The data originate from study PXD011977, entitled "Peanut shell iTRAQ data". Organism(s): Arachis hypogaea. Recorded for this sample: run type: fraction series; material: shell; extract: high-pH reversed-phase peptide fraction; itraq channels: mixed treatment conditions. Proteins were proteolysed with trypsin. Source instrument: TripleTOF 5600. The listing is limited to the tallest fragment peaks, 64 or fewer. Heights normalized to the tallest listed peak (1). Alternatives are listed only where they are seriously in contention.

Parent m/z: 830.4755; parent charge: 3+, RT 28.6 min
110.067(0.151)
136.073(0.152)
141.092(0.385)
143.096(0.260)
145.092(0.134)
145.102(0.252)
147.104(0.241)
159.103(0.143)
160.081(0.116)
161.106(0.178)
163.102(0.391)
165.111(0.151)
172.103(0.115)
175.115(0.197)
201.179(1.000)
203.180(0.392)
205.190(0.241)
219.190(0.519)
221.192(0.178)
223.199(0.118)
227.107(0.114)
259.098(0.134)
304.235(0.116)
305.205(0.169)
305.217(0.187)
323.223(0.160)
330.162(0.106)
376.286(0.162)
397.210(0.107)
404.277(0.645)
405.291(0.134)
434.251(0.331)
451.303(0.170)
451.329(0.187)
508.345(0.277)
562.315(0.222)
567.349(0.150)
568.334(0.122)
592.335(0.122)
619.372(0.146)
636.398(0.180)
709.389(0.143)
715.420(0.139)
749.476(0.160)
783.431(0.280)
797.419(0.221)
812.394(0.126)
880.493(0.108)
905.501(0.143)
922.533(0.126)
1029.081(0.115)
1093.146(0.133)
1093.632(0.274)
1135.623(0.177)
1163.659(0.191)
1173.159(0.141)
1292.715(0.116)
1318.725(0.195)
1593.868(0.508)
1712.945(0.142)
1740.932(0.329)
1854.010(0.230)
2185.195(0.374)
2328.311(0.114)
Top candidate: [+304.2054]-EQFGRPIGEFQFIQGK[+304.2054]
ID confidence: very high
Monoisotopic mass: 2488.3688 Da
Mass error: +14.4 ppm
Backbone bonds with an ion: 9 of 15
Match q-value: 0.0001
Order not fixed by the main ion series: G4-E9, F10-Q11
Peak identities:
  1593.868 b(11)
  434.251 b(1)
  1740.932 b(12)
  508.345 y(2)
  1854.010 b(13)
  562.315 b(2)
  797.419 b(11) 2+
  1318.725 b(9)
  451.329 y(1)
  305.217 tag ion
  636.398 y(3)
  749.476 y(4)
  619.372 y(3)-NH3
  709.389 b(3)
  905.501 b(5)-NH3